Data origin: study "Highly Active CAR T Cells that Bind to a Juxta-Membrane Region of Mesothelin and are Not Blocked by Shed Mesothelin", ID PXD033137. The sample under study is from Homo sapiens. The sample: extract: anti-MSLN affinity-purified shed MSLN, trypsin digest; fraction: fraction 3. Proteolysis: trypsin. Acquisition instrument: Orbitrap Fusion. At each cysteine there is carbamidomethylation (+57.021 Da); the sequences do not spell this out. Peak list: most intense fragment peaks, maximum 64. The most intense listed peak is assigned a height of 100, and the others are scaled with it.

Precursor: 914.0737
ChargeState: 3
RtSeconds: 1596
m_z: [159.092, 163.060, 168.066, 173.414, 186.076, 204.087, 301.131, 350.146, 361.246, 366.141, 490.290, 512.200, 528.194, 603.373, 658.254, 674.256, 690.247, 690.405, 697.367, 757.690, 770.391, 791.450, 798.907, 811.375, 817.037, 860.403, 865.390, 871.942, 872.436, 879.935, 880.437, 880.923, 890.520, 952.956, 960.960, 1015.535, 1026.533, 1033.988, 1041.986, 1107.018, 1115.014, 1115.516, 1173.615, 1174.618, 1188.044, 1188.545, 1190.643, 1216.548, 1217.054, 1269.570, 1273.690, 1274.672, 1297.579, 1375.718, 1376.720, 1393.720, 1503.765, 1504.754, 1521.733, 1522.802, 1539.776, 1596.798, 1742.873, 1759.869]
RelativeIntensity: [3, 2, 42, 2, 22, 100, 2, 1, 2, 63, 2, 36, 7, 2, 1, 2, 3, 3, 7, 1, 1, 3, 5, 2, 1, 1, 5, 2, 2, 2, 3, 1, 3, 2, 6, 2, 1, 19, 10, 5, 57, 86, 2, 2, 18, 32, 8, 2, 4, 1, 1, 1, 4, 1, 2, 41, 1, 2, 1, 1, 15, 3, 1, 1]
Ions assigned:
  204.087 ox HexNAc
  366.141 ox HexHexNAc
  168.066 ox HexNAc-2H2O
  1393.720 Y1
  512.200 ox HexHexNAcFuc
  186.076 ox HexNAc-H2O
  1539.776 Y1+Fuc
  1041.986 Y5²⁺
  1190.643 Y0
  528.194 ox Hex2HexNAc
  697.367 Y1²⁺
  960.960 Y4²⁺
  798.907 Y2²⁺
  791.450 y7
  1596.798 Y2
  690.405 y6
  159.092 W immonium
  890.520 y8
  880.437 Y3²⁺+i
  361.246 y3
  872.436 Y2+Fuc²⁺+i
  490.290 y4
  879.935 Y3²⁺
  603.373 y5
  871.942 Y2+Fuc²⁺
  301.131 b2
  770.391 Y1+Fuc²⁺
  1026.533 b9-H2O
  1742.873 Y2+Fuc
Best match: WNVTSLETLK, glycosylated (about 1550 Da of glycan, composition uncertain) [0.90]
Precursor neutral mass: 2739.199 Da